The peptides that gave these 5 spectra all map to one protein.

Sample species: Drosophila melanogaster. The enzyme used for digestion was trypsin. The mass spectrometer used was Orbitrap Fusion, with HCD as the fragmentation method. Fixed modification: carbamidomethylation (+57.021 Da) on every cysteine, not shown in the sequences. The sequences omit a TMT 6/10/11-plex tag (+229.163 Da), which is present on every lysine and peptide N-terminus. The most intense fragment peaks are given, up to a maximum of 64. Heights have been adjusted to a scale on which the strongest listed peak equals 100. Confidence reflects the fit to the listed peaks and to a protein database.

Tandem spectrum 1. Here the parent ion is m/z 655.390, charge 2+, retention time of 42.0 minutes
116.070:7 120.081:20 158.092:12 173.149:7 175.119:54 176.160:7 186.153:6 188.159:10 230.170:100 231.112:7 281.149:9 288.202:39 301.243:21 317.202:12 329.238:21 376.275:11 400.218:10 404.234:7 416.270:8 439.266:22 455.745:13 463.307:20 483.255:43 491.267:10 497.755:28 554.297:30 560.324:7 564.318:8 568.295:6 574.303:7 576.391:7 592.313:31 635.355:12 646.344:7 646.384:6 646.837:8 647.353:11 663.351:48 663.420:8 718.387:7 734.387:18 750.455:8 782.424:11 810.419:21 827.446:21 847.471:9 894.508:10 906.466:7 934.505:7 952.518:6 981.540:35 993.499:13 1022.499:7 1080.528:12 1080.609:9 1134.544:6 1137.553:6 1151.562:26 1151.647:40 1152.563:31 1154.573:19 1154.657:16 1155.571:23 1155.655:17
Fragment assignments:
376.275  y1
463.307  y2
576.391  y3
663.420  y4
750.455  y5
894.508  y7
981.540  y8
329.238  b1
416.270  b2
560.324  b4
647.353  b5
734.387  b6
847.471  b7
934.505  b8
301.243  a1
646.384  parent-18^2
230.170  whole tag
ID: VSGSSSISK 99%

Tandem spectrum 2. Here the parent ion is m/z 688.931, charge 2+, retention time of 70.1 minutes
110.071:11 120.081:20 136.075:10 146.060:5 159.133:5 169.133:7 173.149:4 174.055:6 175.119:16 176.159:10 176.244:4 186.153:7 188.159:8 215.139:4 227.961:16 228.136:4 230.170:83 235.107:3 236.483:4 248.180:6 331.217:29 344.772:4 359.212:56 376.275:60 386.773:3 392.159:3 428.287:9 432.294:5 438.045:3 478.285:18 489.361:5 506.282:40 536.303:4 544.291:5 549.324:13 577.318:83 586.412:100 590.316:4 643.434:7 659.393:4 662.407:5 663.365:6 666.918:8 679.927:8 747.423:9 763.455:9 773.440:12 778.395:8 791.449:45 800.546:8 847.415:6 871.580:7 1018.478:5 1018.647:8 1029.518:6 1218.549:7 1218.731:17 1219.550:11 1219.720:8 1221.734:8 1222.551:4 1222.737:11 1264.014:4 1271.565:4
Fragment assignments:
376.275  y1
489.361  y2
586.412  y3
800.546  y5
871.580  y6
1018.647  y7
359.212  b1
506.282  b2
577.318  b3
791.449  b5
773.440  b5-18
331.217  a1
478.285  a2
549.324  a3
763.455  a5
679.927  parent-18^2
215.139  internal-LT
120.081  imm. F
230.170  whole tag
ID: EFALTPIK 99%

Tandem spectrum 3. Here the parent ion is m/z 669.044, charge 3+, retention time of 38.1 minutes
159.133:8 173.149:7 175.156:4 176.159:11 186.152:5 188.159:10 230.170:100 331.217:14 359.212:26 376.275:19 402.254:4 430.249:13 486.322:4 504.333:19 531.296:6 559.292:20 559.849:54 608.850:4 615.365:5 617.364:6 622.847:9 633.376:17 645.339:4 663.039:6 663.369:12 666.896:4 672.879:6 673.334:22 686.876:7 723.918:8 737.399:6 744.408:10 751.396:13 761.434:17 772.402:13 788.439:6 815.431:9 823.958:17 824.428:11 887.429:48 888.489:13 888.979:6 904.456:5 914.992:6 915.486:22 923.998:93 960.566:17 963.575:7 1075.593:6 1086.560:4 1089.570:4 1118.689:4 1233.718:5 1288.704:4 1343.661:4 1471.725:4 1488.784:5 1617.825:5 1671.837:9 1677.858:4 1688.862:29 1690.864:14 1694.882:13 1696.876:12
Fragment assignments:
376.275  y1
504.333  y2
633.376  y3
761.434  y4
1118.689  y5
559.849  y5^2
1233.718  y6
617.364  y6^2
666.896  y7^2
723.918  y8^2
788.439  y9^2
823.958  y10^2
359.212  b1
430.249  b2
559.292  b3
673.334  b4
772.402  b5
887.429  b6
622.847  b7^2
686.876  b8^2
751.396  b9^2
815.431  b10^2
486.322  y2-18
615.365  y3-18
744.408  y4-17
608.850  y6-17^2
331.217  a1
402.254  a2
531.296  a3
645.339  a4
663.039  parent-18^3
663.369  parent-17^3
230.170  whole tag
ID: EAENVDKQEQK 99%

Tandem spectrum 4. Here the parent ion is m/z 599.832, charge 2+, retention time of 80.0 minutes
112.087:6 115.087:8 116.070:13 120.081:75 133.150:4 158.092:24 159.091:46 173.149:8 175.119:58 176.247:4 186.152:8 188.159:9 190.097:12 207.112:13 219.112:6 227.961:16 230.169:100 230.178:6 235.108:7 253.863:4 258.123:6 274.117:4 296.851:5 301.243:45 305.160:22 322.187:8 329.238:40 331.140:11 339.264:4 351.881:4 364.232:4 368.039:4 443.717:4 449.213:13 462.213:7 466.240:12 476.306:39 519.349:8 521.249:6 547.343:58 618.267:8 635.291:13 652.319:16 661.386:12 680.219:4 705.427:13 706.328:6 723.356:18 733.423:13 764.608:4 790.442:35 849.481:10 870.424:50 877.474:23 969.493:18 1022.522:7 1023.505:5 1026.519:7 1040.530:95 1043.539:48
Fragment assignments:
175.119  y1
322.187  y2
466.240  y4
652.319  y5
723.356  y6
870.424  y7
329.238  b1
476.306  b2
547.343  b3
733.423  b4
790.442  b5
877.474  b6
158.092  y1-17
305.160  y2-17
449.213  y4-17
635.291  y5-17
706.328  y6-17
301.243  a1
519.349  a3
705.427  a4
849.481  a6
207.112  internal-SF-28
219.112  internal-FA
235.108  internal-SF
258.123  internal-AW
331.140  internal-WGS
462.213  internal-FAWG
112.087  imm. R-17
120.081  imm. F
159.091  imm. W
230.169  whole tag
ID: VFAWGSFR 99%

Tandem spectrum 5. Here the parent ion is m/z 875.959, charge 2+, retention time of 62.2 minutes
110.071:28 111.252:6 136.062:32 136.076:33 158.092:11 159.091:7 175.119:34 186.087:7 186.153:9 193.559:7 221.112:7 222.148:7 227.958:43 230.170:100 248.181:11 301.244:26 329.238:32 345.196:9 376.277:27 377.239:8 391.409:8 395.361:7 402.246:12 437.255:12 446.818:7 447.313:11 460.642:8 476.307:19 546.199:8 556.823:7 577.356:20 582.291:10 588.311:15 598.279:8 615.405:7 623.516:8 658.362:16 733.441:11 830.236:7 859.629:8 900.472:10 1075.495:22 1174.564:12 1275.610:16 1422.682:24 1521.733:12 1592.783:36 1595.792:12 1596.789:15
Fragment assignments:
175.119  y1
658.362  y6
1075.495  y10
1174.564  y11
1275.610  y12
1422.682  y13
329.238  b1
476.307  b2
577.356  b3
733.441  b5
158.092  y1-17
301.244  a1
230.170  whole tag
ID: VFTVGCAEQGQLGR 99%

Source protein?
Regulator of chromosome condensation (Rcc1, P25171).

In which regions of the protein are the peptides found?
VFAWGSFR (147-154), VFTVGCAEQGQLGR (199-212), EFALTPIK (282-289), VSGSSSISK (430-438), EAENVDKQEQK (451-461).

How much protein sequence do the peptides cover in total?
Residue count: 50 covered of 547 total (9%).